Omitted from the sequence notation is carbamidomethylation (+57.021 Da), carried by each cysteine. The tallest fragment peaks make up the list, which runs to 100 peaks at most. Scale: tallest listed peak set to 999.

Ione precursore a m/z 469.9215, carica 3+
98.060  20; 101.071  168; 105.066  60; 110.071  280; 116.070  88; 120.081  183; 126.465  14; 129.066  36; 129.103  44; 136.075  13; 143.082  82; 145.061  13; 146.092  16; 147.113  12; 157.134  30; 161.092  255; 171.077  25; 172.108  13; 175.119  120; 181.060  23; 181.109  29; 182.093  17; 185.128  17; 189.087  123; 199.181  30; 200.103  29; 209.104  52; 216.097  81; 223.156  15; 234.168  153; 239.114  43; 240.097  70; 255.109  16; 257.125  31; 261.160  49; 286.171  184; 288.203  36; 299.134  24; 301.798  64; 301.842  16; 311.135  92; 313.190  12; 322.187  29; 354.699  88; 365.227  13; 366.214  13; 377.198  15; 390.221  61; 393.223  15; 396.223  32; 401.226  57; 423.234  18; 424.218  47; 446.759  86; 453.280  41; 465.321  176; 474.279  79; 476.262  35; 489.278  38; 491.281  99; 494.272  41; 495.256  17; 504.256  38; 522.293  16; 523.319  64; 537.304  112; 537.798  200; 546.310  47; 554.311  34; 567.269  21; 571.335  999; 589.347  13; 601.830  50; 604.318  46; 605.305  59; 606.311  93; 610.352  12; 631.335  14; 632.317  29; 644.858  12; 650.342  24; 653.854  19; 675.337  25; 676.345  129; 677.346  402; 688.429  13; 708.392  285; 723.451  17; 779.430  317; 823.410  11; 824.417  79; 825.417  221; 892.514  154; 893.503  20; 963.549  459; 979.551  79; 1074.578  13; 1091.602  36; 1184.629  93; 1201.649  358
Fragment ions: {"175.119": "y1", "288.203": "y2", "474.279": "y3", "571.335": "y4", "286.171": "y4^2+", "708.392": "y5", "354.699": "y5^2+", "779.430": "y6", "390.221": "y6^2+", "892.514": "y7", "446.759": "y7^2+", "963.549": "y8", "1091.602": "y9", "546.310": "y9^2+", "653.854": "y11^2+", "189.087": "b2", "554.311": "y4-NH3", "1074.578": "y9-NH3", "537.798": "y9-NH3^2+", "601.830": "y10-NH3^2+", "171.077": "b2-H2O", "299.134": "b3-H2O", "161.092": "a2", "157.134": "int AL-CO", "172.108": "int QA-CO", "181.109": "int AH-CO", "185.128": "int AL", "200.103": "int QA", "209.104": "int AH", "216.097": "int SQ", "257.125": "int QQ", "322.187": "int LAH", "393.223": "int ALAH", "101.071": "Imm-Q", "110.071": "Imm-H"}
Suggested sequence: TSQQALAHPWLR
Est. probability: 0.99
Mods: none; Chemical formula: C63H98N20O17; Matched intensity: 54%; Backbone bonds with an ion: 11 of 11; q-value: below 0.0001; Source protein: calcium/calmodulin-dependent protein kinase (SMACR_04619, A0A8S9A796); Position in protein: 268-279; Measured neutral mass: 1406.743 Da; Peptide ends: one end was not made by the enzyme

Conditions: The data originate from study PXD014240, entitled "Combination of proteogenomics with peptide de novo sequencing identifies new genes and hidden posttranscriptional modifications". Sample species: Sordaria macrospora. Recorded for this sample: strain: R19027 (wild type); genotype: wild type; genome: PRJNA391581; material: mycelium; time: 7 days; medium: BMM liquid medium; method: trypsin digestion, pH 8. The digesting enzyme was trypsin.